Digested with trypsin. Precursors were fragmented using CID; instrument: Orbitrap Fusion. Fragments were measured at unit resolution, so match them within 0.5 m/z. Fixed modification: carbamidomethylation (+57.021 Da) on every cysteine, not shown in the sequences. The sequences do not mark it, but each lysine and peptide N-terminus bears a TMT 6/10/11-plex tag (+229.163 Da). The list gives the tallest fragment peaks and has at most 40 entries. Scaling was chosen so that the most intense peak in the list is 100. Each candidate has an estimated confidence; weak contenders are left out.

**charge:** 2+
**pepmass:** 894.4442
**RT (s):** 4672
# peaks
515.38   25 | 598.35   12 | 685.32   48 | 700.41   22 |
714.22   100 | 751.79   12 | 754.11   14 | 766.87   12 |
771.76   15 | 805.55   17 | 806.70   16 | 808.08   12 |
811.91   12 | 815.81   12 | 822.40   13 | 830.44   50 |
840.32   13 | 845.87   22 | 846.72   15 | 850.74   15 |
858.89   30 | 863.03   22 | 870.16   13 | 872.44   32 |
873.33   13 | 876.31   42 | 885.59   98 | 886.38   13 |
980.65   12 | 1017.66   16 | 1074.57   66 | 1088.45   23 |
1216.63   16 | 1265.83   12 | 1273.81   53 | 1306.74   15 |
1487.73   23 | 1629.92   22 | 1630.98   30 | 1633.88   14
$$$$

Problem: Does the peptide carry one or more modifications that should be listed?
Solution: No, there is none to report.

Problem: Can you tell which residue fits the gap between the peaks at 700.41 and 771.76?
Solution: Taking the difference yields 71.35, in agreement with alanine (A), residue mass 71.04.

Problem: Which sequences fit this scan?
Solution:
1. ATLGQASTDMTGSYR (prob. 99%)

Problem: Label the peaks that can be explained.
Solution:
714.22: y6
885.59: parent-H2O^2
1074.57: b9
1273.81: y12
515.38: b3
1088.45: y10
1487.73: y14
700.41: b5
1017.66: y9
1216.63: y11
771.76: b6
1306.74: b11

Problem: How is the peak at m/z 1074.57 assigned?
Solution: The identity of the m/z 1074.57 peak is b9: the first 9 residues (ATLGQASTD), charge 1+.

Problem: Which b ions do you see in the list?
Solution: b3, b5, b6, b9 and b11.